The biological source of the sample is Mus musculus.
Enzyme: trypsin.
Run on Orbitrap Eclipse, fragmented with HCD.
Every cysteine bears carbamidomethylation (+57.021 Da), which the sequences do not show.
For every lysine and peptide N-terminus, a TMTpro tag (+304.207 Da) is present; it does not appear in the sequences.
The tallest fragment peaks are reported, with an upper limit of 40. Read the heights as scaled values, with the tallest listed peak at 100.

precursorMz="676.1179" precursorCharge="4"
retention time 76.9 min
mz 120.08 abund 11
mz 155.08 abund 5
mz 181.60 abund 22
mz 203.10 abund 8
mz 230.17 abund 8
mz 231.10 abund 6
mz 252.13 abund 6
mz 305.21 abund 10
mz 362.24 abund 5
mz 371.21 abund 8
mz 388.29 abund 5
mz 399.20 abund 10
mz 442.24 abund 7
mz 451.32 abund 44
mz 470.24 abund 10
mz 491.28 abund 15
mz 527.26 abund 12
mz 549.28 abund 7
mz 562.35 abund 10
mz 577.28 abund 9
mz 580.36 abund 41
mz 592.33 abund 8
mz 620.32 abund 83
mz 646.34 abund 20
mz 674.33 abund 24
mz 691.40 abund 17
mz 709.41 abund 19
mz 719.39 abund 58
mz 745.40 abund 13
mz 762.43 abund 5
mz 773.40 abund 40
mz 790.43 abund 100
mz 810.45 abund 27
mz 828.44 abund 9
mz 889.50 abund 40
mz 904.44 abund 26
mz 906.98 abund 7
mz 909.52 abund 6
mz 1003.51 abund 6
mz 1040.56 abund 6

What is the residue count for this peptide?
Residues: 20.

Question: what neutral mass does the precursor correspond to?
Result 2700.442 Da; calc: (m/z − 1.00728) × 4.

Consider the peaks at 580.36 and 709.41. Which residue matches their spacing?
The gap amounts to 129.05; the matching residue is glutamate (E) at residue mass 129.04.

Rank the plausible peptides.
GEEVAVPPGFAGFVMVTEEK
Chance of being right: 0.99
Could also be: -

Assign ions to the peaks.
451.32	y1
580.36	y2
709.41	y3
810.45	y4
909.52	y5
1040.56	y6
906.98	y14++
362.24	b1
491.28	b2
620.32	b3
719.39	b4
790.43	b5
889.50	b6
562.35	y2-H2O
691.40	y3-H2O
592.33	a3
762.43	a5
155.08	internal-PG
203.10	internal-TE-CO
231.10	internal-TE
252.13	internal-PPG
399.20	internal-PPGF
470.24	internal-PPGFA
527.26	internal-PPGFAG
577.28	internal-PGFAGF
120.08	immonium F
305.21	tag ion

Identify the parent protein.
Ribonuclease H2 subunit C (Rnaseh2c, Q9CQ18), residues 70 to 89.

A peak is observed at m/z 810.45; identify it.
m/z 810.45 is assigned as y4, that is, the last 4 residues (TEEK), charge 1+.

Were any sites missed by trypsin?
There are none.